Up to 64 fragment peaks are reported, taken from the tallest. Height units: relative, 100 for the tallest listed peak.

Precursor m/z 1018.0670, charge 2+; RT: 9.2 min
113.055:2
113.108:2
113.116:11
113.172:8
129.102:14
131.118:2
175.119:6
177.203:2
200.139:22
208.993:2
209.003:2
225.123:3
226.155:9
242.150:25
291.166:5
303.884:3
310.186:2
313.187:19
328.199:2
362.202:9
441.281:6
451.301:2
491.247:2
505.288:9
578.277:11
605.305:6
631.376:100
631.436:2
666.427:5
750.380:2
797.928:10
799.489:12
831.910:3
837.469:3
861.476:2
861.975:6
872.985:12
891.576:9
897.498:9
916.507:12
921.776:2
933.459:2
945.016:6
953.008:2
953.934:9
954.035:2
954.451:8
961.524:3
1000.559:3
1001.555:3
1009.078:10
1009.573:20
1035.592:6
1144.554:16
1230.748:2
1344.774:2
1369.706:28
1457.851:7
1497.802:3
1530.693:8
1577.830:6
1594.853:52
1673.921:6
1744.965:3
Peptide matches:
* IQAKPKPKPNQNLSEASGK	99%
Mods: none
Molecular formula: C88H151N27O28
Error: -1.3 ppm
Matched intensity: 57%
Bond coverage: 16 of 18
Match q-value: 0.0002
Source protein: Synaptopodin (SYNPO, Q8N3V7)
Protein positions: 705-723
Species: Homo sapiens
Interpreted peaks:
  1594.85 y15
  1369.71 y13
  242.15 b2
  200.14 int AK
  313.19 b3
  1144.55 y11
  129.10 y1-H2O
  872.99 b16^2
  916.51 b17^2
  578.28 y6
  797.93 y15^2
  897.50 y17^2
  362.20 y4
  891.58 b8
  226.16 int KP
  1457.85 b13
  861.98 y16^2
  1673.92 b15
  945.02 b18^2
  441.28 b4
  1577.83 y15-NH3
  291.17 y3
  666.43 b6
  225.12 b2-NH3
  837.47 b15^2
  1744.97 b16
  961.52 y18^2
  1497.80 y14
  491.25 y5
  451.30 int KPKP
  953.01 y18-NH3^2
  1344.77 b12
  1230.75 b11
  933.46 y9
  328.20 int QAK

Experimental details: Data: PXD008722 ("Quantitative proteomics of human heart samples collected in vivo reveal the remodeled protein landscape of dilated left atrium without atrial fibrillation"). Material from Homo sapiens was analysed. Conditions of this sample: material: right atrium biopsy; clinical group: mitral valve regurgitation; fraction: 9. enzyme=trypsin. Spectra from Q Exactive, fragmentation method HCD.